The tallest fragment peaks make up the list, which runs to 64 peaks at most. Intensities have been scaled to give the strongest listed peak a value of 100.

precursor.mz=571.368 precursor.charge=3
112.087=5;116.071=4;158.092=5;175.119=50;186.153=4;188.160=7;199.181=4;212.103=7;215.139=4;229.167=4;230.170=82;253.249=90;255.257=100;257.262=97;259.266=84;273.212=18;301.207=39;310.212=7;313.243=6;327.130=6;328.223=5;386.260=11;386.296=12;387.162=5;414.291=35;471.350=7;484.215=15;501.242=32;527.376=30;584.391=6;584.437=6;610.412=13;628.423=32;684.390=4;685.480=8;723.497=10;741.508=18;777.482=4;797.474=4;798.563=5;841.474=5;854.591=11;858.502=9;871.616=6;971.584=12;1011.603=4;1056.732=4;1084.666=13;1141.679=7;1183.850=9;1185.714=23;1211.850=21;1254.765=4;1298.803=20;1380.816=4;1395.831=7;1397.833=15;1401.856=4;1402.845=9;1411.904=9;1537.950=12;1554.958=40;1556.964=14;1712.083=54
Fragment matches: nothing assigned
Possible sequences: unidentified

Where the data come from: Sample from Lathyrus oleraceus subsp. oleraceus. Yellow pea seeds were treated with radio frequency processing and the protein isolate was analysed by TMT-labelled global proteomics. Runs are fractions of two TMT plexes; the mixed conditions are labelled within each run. The digestion used trypsin. Measured on Q Exactive.